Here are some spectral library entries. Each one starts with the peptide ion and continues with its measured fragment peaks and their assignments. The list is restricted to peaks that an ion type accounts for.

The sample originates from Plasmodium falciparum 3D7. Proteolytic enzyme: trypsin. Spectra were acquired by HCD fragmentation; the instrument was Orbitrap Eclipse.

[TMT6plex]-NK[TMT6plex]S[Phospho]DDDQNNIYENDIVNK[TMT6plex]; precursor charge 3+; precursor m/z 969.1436
(230.17;100) "cleaved tag"
(490.32;57) "y2"
(558.29;46) "b6-H3PO4^2"
(736.36;42) "b9-H3PO4^2"
(589.39;41) "y3"
(376.28;31) "y1"
(679.34;25) "b8-H3PO4^2"
(702.47;24) "y4"
(500.78;22) "b5-H3PO4^2"
(443.26;20) "b4-H3PO4^2"
(136.08;12) "imm. Y"
(817.50;12) "y5"
(622.32;12) "b7-H3PO4^2"
(1224.64;10) "y8 13C"
(344.21;10) "b1"
(1115.57;9) "b6-H3PO4"
(385.75;9) "b3-H3PO4^2"
(931.54;9) "y6"
(1223.64;9) "y8"
(1061.58;8) "y7 13C"
(1060.58;7) "y7"
(607.28;7) "b6^2"
(473.29;7) "y2-NH3"
(793.40;7) "b10-H3PO4^2 13C"
(293.11;7) "internal YE"
(265.12;6) "internal YE-CO"
(785.35;6) "b9^2"
(351.24;5) "b2^2"
(792.90;5) "b10-H3PO4^2"
(522.18;5) "internal YEND"
(1471.71;5) "b9-H3PO4"
(230.08;4) "internal ND"
(885.52;4) "b4-H3PO4"
(229.09;4) "internal NN"
(1000.54;4) "b5-H3PO4"
(1043.57;4) "y7-NH3"
(316.22;4) "a1"
(359.12;4) "internal DDQ"
(343.16;4) "internal NDI"
(549.77;4) "b5^2"
(701.47;4) "b2"
(492.25;3) "b4^2"
(1357.67;3) "b8-H3PO4"
(673.48;2) "a2"
How sure: 99%

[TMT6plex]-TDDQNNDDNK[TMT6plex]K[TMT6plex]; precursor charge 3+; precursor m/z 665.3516
(230.17;100) "cleaved tag"
(561.27;61) "b3"
(424.29;48) "y3^2"
(446.25;33) "b2"
(481.81;28) "y4^2"
(376.28;28) "y1"
(1147.47;23) "b8"
(1032.44;19) "b7"
(659.68;16) "p-NH3^3"
(708.88;14) "y8-NH3^2"
(717.39;13) "y8^2"
(689.33;12) "b4"
(331.22;11) "b1"
(803.37;9) "b5"
(303.22;9) "a1"
(774.90;8) "y9^2"
(847.58;7) "y3"
(917.42;6) "b6"
(1261.51;5) "b9"
(962.60;5) "y4"
(659.35;5) "p-H2O^3"
(367.27;5) "y2^2"
(596.34;5) "y6^2"
(832.42;5) "y10^2"
(1130.45;5) "b8-NH3"
(653.36;4) "y7^2"
(539.32;4) "y5^2"
(809.89;4) "b10^2"
(708.39;4) "y8-H2O^2"
(1191.67;4) "y6"
(661.34;3) "a4"
(766.39;3) "y9-NH3^2"
(415.78;3) "y3-NH3^2"
(1077.63;3) "y5"
(733.53;3) "y2"
(472.31;3) "internal NK[TMT6plex]"
(1015.42;3) "b7-NH3"
(889.42;3) "a6"
(587.83;3) "y6-NH3^2"
(775.38;3) "a5"
How sure: 99%

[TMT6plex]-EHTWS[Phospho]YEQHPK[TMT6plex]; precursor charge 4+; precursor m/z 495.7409
(473.33;100) "y2"
(110.07;71) "imm. H"
(376.28;41) "y1"
(230.17;38) "cleaved tag"
(359.21;37) "b1"
(159.09;20) "imm. W"
(237.17;14) "y2^2"
(331.22;12) "a1"
(468.28;12) "a2"
(597.32;10) "b3"
(426.71;8) "b5-H3PO4^2"
(248.64;8) "b2^2"
(136.08;6) "imm. Y"
(299.16;5) "b3^2"
(579.31;5) "b3-H2O"
(305.70;4) "y3^2"
(1144.52;3) "b7-H3PO4"
(569.32;3) "a3"
(508.24;3) "b6-H3PO4^2"
(852.42;3) "b5-H3PO4"
(610.39;3) "y3"
(290.16;3) "b3-H2O^2"
(383.20;2) "b4-H2O^2"
(572.77;2) "b7-H3PO4^2"
(550.29;2) "y7-H3PO4^2"
(721.42;2) "y4-NH3"
(235.12;2) "internal HP"
(392.20;1) "b4^2"
(455.32;1) "y2-H2O"
(293.11;1) "internal YE"
(783.40;1) "b4"
How sure: 99%